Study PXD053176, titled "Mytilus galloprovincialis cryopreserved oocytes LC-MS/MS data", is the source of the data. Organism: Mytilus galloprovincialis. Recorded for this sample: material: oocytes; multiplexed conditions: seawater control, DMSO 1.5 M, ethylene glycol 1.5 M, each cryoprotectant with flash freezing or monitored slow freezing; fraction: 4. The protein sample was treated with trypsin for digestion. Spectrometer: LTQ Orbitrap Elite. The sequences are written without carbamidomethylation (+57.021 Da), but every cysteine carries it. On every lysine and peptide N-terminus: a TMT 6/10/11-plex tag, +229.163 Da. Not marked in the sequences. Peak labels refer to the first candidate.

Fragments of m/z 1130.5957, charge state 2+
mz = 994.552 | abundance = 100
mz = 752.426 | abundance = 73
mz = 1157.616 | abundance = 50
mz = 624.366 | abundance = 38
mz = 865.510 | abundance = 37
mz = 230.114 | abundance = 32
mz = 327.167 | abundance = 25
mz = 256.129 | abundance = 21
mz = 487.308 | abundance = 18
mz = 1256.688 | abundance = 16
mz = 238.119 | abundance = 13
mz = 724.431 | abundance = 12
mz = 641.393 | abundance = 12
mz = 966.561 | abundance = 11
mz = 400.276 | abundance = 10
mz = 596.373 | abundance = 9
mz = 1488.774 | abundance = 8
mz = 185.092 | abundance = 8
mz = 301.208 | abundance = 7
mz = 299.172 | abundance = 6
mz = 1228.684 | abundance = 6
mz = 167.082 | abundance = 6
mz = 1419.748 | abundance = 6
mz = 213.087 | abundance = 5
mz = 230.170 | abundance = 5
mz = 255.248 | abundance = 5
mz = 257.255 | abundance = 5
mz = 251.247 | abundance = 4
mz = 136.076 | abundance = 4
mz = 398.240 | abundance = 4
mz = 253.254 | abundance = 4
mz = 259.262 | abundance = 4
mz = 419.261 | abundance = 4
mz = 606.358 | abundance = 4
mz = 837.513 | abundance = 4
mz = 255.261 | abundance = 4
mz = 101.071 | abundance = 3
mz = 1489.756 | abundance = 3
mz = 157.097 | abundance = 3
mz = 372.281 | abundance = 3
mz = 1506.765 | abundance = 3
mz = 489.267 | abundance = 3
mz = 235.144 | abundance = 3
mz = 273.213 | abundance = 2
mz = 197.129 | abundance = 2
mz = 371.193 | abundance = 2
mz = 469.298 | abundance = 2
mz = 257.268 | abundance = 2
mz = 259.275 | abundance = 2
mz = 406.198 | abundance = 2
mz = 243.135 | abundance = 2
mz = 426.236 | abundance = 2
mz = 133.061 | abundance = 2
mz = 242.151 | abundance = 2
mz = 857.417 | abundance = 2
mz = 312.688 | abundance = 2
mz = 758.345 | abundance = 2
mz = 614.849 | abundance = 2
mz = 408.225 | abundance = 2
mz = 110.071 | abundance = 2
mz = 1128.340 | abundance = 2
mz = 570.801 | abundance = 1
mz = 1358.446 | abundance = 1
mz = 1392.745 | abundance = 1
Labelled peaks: 133.061 = y1, 230.114 = y2, 301.208 = b1, 400.276 = b2, 487.308 = b3, 624.366 = b4, 752.426 = b5, 865.510 = b6, 994.552 = b7, 1157.616 = b8, 1256.688 = b9, 1419.748 = b10, 213.087 = y2-17, 469.298 = b3-18, 606.358 = b4-18, 1488.774 = b11-18, 1489.756 = b11-17, 273.213 = a1, 372.281 = a2, 596.373 = a4, 724.431 = a5, 837.513 = a6, 966.561 = a7, 1228.684 = a9, 157.097 = int PS-28, 167.082 = int PS-18, 185.092 = int PS, 197.129 = int VP, 238.119 = int PSA-18, 242.151 = int QL, 243.135 = int LE, 256.129 = int PSA, 327.167 = int PSAA, 371.193 = int QLE, 406.198 = int LEY, 426.236 = int PSAAV, 101.071 = imm. Q, 110.071 = imm. H, 136.076 = imm. Y, 230.170 = cleaved tag
Likeliest peptide: AVSHQLEYVYSVPSAAVPN [98%]
Molecular formula: C100[13C]4H159N24[15N]O31 | Matched intensity: 88% | Backbone bonds with an ion: 12 of 18 | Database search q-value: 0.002 | Protein match: Uncharacterized protein (MGAL_10B060635, A0A8B6GB76) | Protein's organism: Mytilus galloprovincialis | Cleavage: one end was not made by the enzyme